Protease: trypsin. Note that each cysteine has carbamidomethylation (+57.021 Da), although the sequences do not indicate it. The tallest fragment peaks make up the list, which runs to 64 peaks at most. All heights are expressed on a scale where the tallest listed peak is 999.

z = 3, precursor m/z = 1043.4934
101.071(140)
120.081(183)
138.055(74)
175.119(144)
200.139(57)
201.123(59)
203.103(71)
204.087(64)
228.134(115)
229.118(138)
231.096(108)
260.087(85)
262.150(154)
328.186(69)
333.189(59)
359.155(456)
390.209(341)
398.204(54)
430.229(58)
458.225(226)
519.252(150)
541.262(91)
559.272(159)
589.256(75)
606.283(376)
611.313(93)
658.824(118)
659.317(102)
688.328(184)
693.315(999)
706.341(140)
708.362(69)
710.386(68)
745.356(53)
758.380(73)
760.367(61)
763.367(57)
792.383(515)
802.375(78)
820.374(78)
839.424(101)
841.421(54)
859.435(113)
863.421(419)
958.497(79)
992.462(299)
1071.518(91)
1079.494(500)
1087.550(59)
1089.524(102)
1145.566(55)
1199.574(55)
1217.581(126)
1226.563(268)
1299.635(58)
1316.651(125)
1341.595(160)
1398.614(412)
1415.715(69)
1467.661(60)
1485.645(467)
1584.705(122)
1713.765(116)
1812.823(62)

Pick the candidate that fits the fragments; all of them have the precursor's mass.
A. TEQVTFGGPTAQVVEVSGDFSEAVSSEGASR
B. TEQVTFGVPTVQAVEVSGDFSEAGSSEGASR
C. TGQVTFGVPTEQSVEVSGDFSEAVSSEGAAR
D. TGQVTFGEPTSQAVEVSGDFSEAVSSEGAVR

Option A.

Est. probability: 99%
Identified fragments: imm. Q = 101.071; imm. F = 120.081; y1+ = 175.119; QV-CO internal = 200.139; VT internal = 201.123; a2+ = 203.103; QV internal = 228.134; VE internal = 229.118; b2+ = 231.096; SGD internal = 260.087; y2+ = 262.150; VVE internal = 328.186; y3+ = 333.189; b3+ = 359.155; y4+ = 390.209; PTAQ internal = 398.204; a4+ = 430.229; b4+ = 458.225; y5+ = 519.252; b5-H2O+ = 541.262; b5+ = 559.272; y6-NH3+ = 589.256; y6+ = 606.283; b6-H2O+ = 688.328; y7+ = 693.315; b6+ = 706.341; b7-H2O+ = 745.356; b7+ = 763.367; y8+ = 792.383; b8-H2O+ = 802.375; y9+ = 863.421; y10+ = 992.462; b11-H2O+ = 1071.518; y11+ = 1079.494; b11+ = 1089.524; b12-H2O+ = 1199.574; b12+ = 1217.581; y12+ = 1226.563; b13+ = 1316.651; y13+ = 1341.595; y14+ = 1398.614; b14+ = 1415.715; y15+ = 1485.645; y16+ = 1584.705; y17+ = 1713.765; y18+ = 1812.823